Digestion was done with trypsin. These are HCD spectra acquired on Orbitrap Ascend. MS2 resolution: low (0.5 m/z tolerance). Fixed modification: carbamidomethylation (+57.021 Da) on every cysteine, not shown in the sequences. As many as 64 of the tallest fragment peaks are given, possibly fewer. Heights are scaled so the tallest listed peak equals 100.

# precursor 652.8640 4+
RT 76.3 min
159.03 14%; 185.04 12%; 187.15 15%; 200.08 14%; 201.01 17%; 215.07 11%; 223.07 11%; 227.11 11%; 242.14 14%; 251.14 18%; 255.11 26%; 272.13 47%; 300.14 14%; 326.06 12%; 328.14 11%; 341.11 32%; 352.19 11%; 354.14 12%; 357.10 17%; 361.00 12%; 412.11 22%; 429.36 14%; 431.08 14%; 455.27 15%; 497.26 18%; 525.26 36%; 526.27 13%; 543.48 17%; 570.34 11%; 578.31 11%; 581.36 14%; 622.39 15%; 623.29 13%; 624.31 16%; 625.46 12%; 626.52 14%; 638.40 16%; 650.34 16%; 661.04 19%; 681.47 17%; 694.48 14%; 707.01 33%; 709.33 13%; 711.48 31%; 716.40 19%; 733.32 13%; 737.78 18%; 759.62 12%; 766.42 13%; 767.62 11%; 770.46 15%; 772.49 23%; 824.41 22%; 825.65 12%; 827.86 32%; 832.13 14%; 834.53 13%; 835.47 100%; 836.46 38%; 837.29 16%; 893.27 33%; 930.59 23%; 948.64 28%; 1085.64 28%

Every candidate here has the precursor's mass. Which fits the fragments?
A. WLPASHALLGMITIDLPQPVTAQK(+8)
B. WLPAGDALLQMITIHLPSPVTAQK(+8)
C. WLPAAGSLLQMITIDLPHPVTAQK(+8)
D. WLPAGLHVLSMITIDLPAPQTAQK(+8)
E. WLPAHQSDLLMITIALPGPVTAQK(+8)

Option B.

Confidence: 99%
Fragment annotation:
272.13: a2+
300.14: b2+
354.14: y3+
455.27: y4+
497.26: a5+
525.26: b5+
526.27: b5+ 13C
543.48: y10++
650.34: y12++
707.01: y13++
711.48: b7+
772.49: y14++
824.41: b8+
835.47: y8+
893.27: y16++
930.59: y9-H2O+
948.64: y9+
1085.64: y10+